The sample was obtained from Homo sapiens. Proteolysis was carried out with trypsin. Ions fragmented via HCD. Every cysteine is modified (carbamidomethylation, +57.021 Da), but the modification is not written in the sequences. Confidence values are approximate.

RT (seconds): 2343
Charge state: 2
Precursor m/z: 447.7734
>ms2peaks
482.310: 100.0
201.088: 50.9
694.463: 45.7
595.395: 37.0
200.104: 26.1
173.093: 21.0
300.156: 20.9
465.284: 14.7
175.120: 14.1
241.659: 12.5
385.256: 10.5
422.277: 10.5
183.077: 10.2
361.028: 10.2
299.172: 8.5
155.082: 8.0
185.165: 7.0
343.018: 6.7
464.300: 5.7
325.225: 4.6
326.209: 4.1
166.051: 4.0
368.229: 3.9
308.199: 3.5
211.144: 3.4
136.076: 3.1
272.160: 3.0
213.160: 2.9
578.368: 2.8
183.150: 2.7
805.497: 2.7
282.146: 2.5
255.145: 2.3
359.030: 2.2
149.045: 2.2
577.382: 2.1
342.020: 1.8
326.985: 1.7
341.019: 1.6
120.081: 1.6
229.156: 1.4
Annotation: a(2) 173.093, y(1) 175.120, b(2)-H2O 183.077, internal-LP-CO 183.150, internal-VL-CO 185.165, b(2) 201.088, internal-LP 211.144, internal-VL 213.160, y(4)^2 241.659, a(3) 272.160, b(3)-H2O 282.146, b(3) 300.156, internal-LPP 308.199, y(3)-NH3 368.229, y(3) 385.256, y(4)-H2O 464.300, y(4)-NH3 465.284, y(4) 482.310, y(5)-NH3 578.368, y(5) 595.395, y(6) 694.463
Candidate: AQ(deam)VLPPLR
Certainty: almost certain
Monoisotopic mass: 893.5335 Da
Precursor mass error: -1.3 ppm
Explained intensity: 78%
Protein: Chaperone Ric-8A (RIC8A, Q9NPQ8)
Measured neutral mass: 893.532 Da
Order taken from the database: A1-Q2, P6-L7